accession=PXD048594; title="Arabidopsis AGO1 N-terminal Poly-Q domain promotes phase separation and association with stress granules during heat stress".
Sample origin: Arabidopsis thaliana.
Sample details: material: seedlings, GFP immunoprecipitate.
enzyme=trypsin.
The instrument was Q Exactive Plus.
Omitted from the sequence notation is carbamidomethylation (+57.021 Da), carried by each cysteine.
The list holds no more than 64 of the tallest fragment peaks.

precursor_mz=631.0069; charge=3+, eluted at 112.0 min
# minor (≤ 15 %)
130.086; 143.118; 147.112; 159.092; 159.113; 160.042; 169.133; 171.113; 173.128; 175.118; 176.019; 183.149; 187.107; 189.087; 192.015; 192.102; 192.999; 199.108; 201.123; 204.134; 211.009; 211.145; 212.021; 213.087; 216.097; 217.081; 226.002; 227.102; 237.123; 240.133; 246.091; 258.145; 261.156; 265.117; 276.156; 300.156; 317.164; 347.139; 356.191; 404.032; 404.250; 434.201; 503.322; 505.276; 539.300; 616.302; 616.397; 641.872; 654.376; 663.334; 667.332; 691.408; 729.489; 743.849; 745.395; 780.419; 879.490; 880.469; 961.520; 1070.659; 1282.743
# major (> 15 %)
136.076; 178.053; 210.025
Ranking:
1) YTGGMVPDVNQIIVKEK	0.99
Modifications: none | Monoisotopic mass: 1889.9921 Da | Mass error: +3.6 ppm | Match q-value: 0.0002 | Order not fixed by the main ion series: Y1-T2, G3-M5, P7-D8, V9-Q11
Matched peaks: {"147.112": "y1", "276.156": "y2", "404.250": "y3", "503.322": "y4", "616.397": "y5", "729.489": "y6", "1070.659": "y9", "1282.743": "y11", "641.872": "y11^2", "691.408": "y12^2", "265.117": "b2", "130.086": "y1-NH3", "258.145": "y2-H2O", "237.123": "a2", "216.097": "internal TGG", "246.091": "internal GGM", "347.139": "internal TGGM", "356.191": "internal NQI", "136.076": "Imm-Y"}